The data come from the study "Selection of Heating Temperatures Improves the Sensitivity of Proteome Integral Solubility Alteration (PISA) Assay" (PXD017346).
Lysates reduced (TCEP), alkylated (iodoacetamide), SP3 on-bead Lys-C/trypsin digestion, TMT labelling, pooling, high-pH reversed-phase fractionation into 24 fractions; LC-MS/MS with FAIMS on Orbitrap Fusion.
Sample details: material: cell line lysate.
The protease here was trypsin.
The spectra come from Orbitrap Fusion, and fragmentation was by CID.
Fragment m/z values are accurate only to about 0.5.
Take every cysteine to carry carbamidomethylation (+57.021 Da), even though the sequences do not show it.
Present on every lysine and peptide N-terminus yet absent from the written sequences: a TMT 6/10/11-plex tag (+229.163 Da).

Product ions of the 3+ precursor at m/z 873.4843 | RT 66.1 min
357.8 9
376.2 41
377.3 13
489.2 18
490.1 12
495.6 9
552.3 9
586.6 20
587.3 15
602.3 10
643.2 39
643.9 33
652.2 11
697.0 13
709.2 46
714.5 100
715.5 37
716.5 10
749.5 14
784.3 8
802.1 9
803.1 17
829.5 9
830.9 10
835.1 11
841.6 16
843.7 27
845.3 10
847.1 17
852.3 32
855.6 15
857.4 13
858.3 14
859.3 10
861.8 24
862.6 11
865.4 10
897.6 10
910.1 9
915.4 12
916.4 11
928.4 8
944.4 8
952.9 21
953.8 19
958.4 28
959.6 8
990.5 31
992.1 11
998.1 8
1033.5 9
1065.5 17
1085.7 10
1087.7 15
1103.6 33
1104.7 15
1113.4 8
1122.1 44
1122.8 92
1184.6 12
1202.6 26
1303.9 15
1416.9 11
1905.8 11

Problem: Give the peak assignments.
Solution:
| m/z | ion |
|---|---|
| 376.2 | y1 +K |
| 489.2 | y2 +L |
| 714.5 | y4 +PQ |
| 357.8 | y4^2 |
| 843.7 | y5 +E |
| 958.4 | y6 +D |
| 1087.7 | y7 +E |
| 1202.6 | y8 +D |
| 990.5 | b8 |
| 1103.6 | b9 +I |
| 1303.9 | b11 +SL |
| 652.2 | b11^2 |
| 1416.9 | b12 +L |
| 709.2 | b12^2 |
| 830.9 | b14^2 +DE |
| 952.9 | b16^2 +DE |
| 1184.6 | y8-H2O |
| 1085.7 | b9-H2O |
| 643.2 | b11-H2O^2 |
| 749.5 | b5 or y11-H2O^2 |
| 1065.5 | b18^2 or y18^2 |
| 1122.1 | b19^2 or y19^2 |
| 715.5 | y4+i |
| 1104.7 | b9+i |

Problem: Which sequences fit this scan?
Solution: M[+15.9949]ITSAAGIISLLDEDEPQLK - confident

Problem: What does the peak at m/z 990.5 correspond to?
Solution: The ion at m/z 990.5 is b8, corresponding to the first 8 residues (MITSAAGI), charge 1+.

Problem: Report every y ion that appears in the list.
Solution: y1, y2, y4, y5, y6, y7 and y8.

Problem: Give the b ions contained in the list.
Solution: b8, b9, b11, b12, b14 and b16.